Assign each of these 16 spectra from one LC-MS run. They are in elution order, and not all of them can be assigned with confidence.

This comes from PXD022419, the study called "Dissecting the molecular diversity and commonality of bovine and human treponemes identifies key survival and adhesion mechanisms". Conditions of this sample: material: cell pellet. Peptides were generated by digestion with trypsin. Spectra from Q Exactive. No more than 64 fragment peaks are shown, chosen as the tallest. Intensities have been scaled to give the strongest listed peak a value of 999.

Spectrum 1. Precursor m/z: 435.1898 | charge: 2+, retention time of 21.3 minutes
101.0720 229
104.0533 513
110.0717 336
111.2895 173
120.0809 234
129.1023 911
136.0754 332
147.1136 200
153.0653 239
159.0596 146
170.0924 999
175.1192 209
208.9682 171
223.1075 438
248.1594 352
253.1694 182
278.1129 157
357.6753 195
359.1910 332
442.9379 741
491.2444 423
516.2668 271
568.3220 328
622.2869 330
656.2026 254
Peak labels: no assignments
Putative peptide: no peptide assigned
Precursor neutral mass: 868.365 Da

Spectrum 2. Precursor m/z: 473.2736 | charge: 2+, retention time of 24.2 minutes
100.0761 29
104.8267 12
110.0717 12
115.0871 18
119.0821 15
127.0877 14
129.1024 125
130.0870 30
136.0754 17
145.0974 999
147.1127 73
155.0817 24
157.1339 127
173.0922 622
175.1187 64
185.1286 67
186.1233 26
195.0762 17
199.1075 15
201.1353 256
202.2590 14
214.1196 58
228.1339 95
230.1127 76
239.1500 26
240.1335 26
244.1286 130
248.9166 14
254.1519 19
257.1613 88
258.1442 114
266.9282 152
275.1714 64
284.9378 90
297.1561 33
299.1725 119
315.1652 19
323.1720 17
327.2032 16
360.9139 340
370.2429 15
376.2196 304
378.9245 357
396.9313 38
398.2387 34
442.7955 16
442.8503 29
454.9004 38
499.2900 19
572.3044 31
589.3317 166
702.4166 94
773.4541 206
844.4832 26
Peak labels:
  147.1127 y1
  275.1714 y2
  589.3317 y5
  258.1442 b2
  129.1024 y1-H2O
  130.0870 y1-NH3
  257.1613 y2-H2O
  370.2429 y3-H2O
  572.3044 y5-NH3
  240.1335 b2-H2O
Putative peptide: KEVSNLQK
How sure: 55%
Alternative assignments: KDLDKAQK 10%
Precursor neutral mass: 944.533 Da

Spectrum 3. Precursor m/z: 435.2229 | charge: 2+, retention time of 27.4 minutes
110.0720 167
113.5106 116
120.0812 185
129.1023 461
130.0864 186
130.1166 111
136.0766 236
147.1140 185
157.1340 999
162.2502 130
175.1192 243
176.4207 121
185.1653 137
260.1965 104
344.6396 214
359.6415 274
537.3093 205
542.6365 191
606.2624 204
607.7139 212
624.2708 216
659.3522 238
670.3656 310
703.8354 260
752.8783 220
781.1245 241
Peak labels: no assignments
Putative peptide: unassigned
Precursor neutral mass: 868.431 Da

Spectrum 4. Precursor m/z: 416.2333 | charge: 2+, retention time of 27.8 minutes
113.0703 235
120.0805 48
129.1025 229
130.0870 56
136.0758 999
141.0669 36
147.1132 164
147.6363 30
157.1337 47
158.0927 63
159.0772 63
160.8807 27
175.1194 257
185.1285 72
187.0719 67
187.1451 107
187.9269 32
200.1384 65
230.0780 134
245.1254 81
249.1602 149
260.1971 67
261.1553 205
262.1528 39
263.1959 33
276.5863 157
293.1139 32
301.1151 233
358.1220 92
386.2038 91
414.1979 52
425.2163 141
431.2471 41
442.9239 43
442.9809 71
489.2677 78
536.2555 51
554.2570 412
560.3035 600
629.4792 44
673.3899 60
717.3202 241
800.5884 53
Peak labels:
  147.1132 y1
  260.1971 y2
  489.2677 y4
  560.3035 y5
  673.3899 y6
  159.0772 b2
  129.1025 y1-H2O
  130.0870 y1-NH3
  141.0669 b2-H2O
  554.2570 b6-H2O
  301.1151 int ADN
  414.1979 int IADN
Putative peptide: GTIADNIK
How sure: 90%
Precursor mass error: +2.7 ppm | Cleavages seen: 5 of 7 | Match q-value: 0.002 | Source protein: Thiol reductant ABC exporter, CydC subunit (HMPREF9195_02274, A0AA87NP37) | Precursor neutral mass: 830.452 Da

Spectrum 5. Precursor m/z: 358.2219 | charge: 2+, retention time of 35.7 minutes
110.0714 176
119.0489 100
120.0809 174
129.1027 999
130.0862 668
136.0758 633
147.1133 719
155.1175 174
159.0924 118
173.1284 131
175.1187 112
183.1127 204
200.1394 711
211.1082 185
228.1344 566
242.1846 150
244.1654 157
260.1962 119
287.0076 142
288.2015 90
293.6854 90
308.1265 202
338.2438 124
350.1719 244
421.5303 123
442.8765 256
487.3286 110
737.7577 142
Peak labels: no assignments
Putative peptide: unknown
Precursor neutral mass: 714.429 Da

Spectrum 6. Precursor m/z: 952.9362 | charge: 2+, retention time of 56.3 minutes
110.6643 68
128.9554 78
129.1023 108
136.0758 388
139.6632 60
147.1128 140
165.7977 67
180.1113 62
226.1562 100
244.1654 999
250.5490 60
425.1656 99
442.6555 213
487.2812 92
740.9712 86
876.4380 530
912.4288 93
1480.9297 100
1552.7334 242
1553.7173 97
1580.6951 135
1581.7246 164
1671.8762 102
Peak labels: no assignments
Putative peptide: no reliable match
Precursor neutral mass: 1903.858 Da

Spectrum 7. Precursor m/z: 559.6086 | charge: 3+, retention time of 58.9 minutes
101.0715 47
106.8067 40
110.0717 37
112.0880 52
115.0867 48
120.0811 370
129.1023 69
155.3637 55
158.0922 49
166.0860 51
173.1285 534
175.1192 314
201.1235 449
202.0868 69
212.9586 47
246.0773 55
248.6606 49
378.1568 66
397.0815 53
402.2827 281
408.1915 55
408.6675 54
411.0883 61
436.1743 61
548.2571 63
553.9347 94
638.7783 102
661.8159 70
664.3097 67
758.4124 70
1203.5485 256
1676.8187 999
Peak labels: no assignments
Putative peptide: no reliable match
Precursor neutral mass: 1675.804 Da

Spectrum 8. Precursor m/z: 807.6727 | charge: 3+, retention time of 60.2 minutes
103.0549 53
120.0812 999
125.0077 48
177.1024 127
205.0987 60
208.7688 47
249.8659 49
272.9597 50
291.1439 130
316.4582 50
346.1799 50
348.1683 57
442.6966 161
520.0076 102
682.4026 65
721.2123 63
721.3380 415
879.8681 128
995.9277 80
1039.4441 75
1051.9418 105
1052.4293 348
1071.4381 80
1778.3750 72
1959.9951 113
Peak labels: no assignments
Putative peptide: none found
Precursor neutral mass: 2419.996 Da

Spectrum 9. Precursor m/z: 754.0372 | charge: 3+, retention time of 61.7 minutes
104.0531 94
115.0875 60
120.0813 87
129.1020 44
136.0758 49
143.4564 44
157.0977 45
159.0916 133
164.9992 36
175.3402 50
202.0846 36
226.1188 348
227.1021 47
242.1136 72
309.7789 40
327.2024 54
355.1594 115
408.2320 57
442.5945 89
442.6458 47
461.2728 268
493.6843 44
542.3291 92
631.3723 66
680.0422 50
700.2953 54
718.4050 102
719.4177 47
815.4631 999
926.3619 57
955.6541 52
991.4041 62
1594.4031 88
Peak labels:
  461.2728 y5
  631.3723 y7
  718.4050 y8
  815.4631 y9
  408.2320 y9++
  129.1020 y1-H2O
  227.1021 int PE
  242.1136 int GSP
  700.2953 int PEMVEN
  104.0531 imm M
  159.0916 imm W
Putative peptide: TGSWGGSPEMVENIPSGIGSGLK
How sure: 60%
Precursor neutral mass: 2259.090 Da

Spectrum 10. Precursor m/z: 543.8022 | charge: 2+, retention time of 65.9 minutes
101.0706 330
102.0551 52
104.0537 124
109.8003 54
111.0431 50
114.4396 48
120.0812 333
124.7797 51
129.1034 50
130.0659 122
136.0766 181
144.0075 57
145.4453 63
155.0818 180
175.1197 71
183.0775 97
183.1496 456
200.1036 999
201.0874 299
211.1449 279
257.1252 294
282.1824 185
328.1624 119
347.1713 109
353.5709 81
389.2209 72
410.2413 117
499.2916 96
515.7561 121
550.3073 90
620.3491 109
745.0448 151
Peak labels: no assignments
Putative peptide: unassigned
Precursor neutral mass: 1085.590 Da

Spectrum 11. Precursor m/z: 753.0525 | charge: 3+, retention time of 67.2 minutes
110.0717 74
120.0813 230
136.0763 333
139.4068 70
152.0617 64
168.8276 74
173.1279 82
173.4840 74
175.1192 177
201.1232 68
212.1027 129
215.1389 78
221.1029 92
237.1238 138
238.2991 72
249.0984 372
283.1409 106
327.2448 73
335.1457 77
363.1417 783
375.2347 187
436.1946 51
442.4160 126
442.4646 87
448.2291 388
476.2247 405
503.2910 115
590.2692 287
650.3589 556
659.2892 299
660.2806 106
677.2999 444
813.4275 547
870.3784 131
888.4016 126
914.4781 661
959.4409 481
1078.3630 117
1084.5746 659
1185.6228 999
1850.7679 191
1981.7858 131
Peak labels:
  175.1192 y1
  375.2347 y3
  503.2910 y4
  650.3589 y5
  813.4275 y6
  914.4781 y7
  1084.5746 y9
  1185.6228 y10
  249.0984 b2
  363.1417 b3
  476.2247 b4
  590.2692 b5
  677.2999 b6
  888.4016 b8
  959.4409 b9
  659.2892 b6-H2O
  660.2806 b6-NH3
  870.3784 b8-H2O
  436.1946 b8-NH3++
  221.1029 a2
  335.1457 a3
  448.2291 a4
  173.1279 int SL-CO
  201.1232 int SL
  212.1027 int PN
  215.1389 int IT
  283.1409 int PNA
  110.0717 imm H
  120.0813 imm F
  136.0763 imm Y
Putative peptide: (pyro)-QHNINSPNAITGLTYFQSLR
How sure: 99%
Precursor mass error: +3.1 ppm | Cleavages seen: 15 of 19 | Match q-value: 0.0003 | Source protein: Maltodextrin-binding protein (HMPREF9195_02129, A0AA87NKD9) | Precursor neutral mass: 2256.136 Da

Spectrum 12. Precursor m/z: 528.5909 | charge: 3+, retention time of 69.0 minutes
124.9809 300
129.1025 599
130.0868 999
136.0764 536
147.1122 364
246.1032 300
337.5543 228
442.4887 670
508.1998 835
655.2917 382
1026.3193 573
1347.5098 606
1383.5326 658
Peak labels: no assignments
Putative peptide: none found
Precursor neutral mass: 1582.751 Da

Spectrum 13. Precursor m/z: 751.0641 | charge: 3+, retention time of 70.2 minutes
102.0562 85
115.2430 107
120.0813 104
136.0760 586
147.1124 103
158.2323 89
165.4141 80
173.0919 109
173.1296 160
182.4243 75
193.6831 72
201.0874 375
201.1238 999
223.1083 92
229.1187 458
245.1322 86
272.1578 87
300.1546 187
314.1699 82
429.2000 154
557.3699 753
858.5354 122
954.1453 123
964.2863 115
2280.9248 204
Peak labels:
  147.1124 y1
  557.3699 y5
  858.5354 y8
  229.1187 b2
  300.1546 b3
  429.2000 b4
  201.1238 a2
  272.1578 a3
  173.0919 int AE-CO
  201.0874 int AE
  314.1699 int IAE
  102.0562 imm E
  136.0760 imm Y
Putative peptide: DIAELSIAEGSGSYTSIPLTVK
How sure: 90%
Precursor mass error: +3.3 ppm | Cleavages seen: 6 of 21 | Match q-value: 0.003 | Source protein: Polymorphic outer membrane protein (HMPREF9195_00209, A0AA87NVD5) | Precursor neutral mass: 2250.170 Da

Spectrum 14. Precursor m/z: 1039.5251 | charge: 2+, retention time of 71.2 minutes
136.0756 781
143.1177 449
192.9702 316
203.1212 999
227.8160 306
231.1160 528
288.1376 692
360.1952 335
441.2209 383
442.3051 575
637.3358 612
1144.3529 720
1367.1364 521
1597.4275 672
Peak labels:
  441.2209 y3
  637.3358 y5
  231.1160 b2
  288.1376 b3
  203.1212 a2
  136.0756 imm Y
Putative peptide: MVGIYGGISDTLYAPVYMK
How sure: 60%
Precursor neutral mass: 2077.036 Da

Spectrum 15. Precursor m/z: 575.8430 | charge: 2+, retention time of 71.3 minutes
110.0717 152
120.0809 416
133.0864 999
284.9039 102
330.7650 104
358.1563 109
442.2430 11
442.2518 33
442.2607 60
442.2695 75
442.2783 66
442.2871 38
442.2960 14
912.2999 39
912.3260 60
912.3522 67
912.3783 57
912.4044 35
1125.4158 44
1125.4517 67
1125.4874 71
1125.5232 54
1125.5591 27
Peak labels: no assignments
Putative peptide: none found
Precursor neutral mass: 1149.671 Da

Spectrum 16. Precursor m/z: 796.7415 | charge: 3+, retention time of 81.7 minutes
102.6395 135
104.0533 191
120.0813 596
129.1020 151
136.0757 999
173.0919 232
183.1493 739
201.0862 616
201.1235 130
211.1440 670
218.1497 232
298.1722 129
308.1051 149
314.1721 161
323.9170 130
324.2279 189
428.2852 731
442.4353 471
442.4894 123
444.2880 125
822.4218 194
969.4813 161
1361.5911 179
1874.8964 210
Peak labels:
  218.1497 y2
  428.2852 y4
  822.4218 y7
  969.4813 y8
  201.0862 b2
  314.1721 b3
  129.1020 y1-H2O
  201.1235 y2-NH3
  173.0919 a2
  183.1493 int PL-CO
  211.1440 int PL
  308.1051 int FC(cam)
  324.2279 int PLL
  104.0533 imm M
  120.0813 imm F
  136.0757 imm Y
Putative peptide: EALYVTPLLMGSGSFC(cam)FSPLAK
How sure: 90%
Precursor mass error: +5.1 ppm | Cleavages seen: 6 of 21 | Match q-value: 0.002 | Source protein: Lipoprotein (HMPREF9195_01400, A0AA87NU38) | Precursor neutral mass: 2387.203 Da